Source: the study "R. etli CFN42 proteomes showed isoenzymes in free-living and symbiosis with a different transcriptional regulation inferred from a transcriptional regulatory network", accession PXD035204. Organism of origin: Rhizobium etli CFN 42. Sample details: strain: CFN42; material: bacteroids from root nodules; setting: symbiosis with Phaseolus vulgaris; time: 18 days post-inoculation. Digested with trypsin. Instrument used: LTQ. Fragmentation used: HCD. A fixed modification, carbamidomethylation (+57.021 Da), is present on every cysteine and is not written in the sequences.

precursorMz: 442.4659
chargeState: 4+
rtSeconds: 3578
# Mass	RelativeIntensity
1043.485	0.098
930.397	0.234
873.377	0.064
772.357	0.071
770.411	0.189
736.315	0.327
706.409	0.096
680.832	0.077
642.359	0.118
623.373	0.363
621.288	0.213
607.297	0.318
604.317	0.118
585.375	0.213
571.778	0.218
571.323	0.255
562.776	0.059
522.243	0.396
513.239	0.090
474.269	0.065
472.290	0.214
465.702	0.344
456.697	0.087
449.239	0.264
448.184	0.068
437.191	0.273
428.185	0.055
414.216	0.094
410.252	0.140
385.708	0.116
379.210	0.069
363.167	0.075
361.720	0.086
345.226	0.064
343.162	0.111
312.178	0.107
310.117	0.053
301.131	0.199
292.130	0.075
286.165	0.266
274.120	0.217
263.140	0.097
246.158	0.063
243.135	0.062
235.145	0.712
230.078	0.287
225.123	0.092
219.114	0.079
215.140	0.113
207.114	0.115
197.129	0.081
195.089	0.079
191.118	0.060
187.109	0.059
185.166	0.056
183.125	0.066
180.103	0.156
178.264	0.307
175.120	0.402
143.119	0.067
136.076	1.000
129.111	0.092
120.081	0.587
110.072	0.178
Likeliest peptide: YVGSFAVLGHDGDHHR
Estimated probability: 99%
Formula: C78H111N25O23 | Theoretical neutral mass: 1765.8285 Da | Matched intensity: 61% | Bonds covered: 12 of 15 | Protein match: Monophenol monooxygenase protein (RHE_PD00076, Q8KIL0) | Taxon: Rhizobium etli | Order not fixed by the main ion series: Y1-V2, G3-S4, G12-D13
Peak identities: [(175.12, "y1"), (312.18, "y2"), (449.24, "y3"), (225.12, "y3++"), (621.29, "y5"), (736.32, "y6"), (873.38, "y7"), (437.19, "y7++"), (930.40, "y8"), (465.70, "y8++"), (1043.49, "y9"), (522.24, "y9++"), (571.78, "y10++"), (607.30, "y11++"), (680.83, "y12++"), (263.14, "b2"), (274.12, "y4-NH3++"), (428.19, "y7-H2O++"), (456.70, "y8-H2O++"), (513.24, "y9-H2O++"), (562.78, "y10-H2O++"), (235.15, "a2"), (191.12, "FA-CO internal"), (195.09, "GH internal"), (219.11, "FA internal"), (292.13, "GSF internal"), (310.12, "GHD internal"), (363.17, "GSFA internal"), (110.07, "imm. H"), (120.08, "imm. F"), (136.08, "imm. Y")]